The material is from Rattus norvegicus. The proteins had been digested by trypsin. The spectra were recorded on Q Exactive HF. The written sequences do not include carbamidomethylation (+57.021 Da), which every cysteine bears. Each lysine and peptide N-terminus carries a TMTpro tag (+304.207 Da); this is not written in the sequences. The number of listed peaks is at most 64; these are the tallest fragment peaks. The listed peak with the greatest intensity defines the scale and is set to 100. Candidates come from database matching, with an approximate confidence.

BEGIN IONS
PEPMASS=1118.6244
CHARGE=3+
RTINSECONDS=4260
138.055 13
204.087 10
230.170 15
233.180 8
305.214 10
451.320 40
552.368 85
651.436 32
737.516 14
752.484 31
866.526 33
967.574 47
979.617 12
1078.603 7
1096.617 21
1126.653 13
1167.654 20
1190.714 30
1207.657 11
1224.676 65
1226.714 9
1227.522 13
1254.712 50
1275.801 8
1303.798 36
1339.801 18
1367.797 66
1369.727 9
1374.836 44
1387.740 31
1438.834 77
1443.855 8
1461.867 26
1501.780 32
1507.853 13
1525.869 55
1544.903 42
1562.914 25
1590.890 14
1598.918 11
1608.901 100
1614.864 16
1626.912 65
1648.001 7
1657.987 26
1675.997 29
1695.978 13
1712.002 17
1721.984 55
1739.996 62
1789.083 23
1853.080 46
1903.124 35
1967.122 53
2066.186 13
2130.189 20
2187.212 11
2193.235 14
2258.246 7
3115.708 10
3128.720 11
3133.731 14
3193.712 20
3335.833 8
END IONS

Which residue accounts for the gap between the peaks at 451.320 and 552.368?
The gap is 101.048, which matches threonine (T), residue mass 101.048.

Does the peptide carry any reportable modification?
Yes. The peptide carries the following: oxidation on M4.

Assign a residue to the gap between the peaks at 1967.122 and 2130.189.
Taking the difference yields 163.067, in agreement with tyrosine (Y), residue mass 163.063.

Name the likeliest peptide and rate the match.
#1 KNQM[Oxidation]QIASTLLNYGAETNTVTK - 99%

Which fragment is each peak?
451.320 y1, 552.368 y2, 651.436 y3, 752.484 y4, 866.526 y5, 967.574 y6, 1096.617 y7, 1167.654 y8, 1224.676 y9, 1387.740 y10, 1501.780 y11, 1614.864 y12, 737.516 b1, 979.617 b3, 1126.653 b4, 1254.712 b5, 1367.797 b6, 1438.834 b7, 1525.869 b8, 1626.912 b9, 1739.996 b10, 1853.080 b11, 1967.122 b12, 2130.189 b13, 2187.212 b14, 2258.246 b15, 1078.603 y7-H2O, 1207.657 y9-NH3, 1369.727 y10-H2O, 1190.714 b5-CH4SO, 1303.798 b6-CH4SO, 1374.836 b7-CH4SO, 1461.867 b8-CH4SO, 1507.853 b8-H2O, 1562.914 b9-CH4SO, 1608.901 b9-H2O, 1675.997 b10-CH4SO, 1721.984 b10-H2O, 1789.083 b11-CH4SO, 1903.124 b12-CH4SO, 2066.186 b13-CH4SO, 1226.714 a5, 1339.801 a6, 1598.918 a9, 1712.002 a10, 305.214 whole tag

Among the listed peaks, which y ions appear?
y1, y2, y3, y4, y5, y6, y7, y8, y9, y10, y11 and y12.

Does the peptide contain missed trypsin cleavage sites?
The number of missed sites is 1: after K1.

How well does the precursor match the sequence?
The theoretical value, m/z 1118.6234, yields a relative error of +0.9 ppm.

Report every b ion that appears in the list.
b1, b3, b4, b5, b6, b7, b8, b9, b10, b11, b12, b13, b14 and b15.